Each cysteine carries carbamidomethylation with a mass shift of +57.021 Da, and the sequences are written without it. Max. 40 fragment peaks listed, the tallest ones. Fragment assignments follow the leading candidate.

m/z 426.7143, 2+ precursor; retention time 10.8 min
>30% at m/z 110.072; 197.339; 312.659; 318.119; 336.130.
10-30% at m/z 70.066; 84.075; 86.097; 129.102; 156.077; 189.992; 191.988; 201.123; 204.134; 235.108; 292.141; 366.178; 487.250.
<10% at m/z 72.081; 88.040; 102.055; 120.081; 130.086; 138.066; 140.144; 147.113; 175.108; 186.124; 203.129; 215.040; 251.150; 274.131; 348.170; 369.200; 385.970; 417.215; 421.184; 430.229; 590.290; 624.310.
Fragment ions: 147.113 is y1, 204.134 is y2, 430.229 is y4, 487.250 is y5, 624.310 is y6, 312.659 is y6^2, 369.200 is y7^2, 366.178 is b3, 129.102 is y1-H2O, 130.086 is y1-NH3, 186.124 is y2-H2O, 348.170 is b3-H2O, 88.040 is a1, 201.123 is a2, 251.150 is internal IH, 292.141 is internal HGP, 421.184 is internal HGPE, 70.066 is imm. P, 86.097 is imm. L/I, 102.055 is imm. E, 110.072 is imm. H
Likeliest peptide: DIHGPEGK
ID confidence: firm, 99%
Mods: none | Elemental formula: C36H57N11O13 | Calculated monoisotopic mass: 851.4137 Da | Mass error: +0.4 ppm | Bonds covered: 6 of 7 | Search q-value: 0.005 | Source protein: AHNAK nucleoprotein (Ahnak, E9Q616) | Species: Mus musculus | Neutral mass: 851.414 Da | Peptide ends: one end was not made by the enzyme

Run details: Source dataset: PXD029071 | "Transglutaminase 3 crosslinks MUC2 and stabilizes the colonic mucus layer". The sample analysed here came from Mus musculus. Recorded for this sample: strain: C57BL/6N; material: colonic mucus, MUC2 gel band; genotype: wild type. Proteolytic enzyme: trypsin. Spectrometer: Q Exactive HF.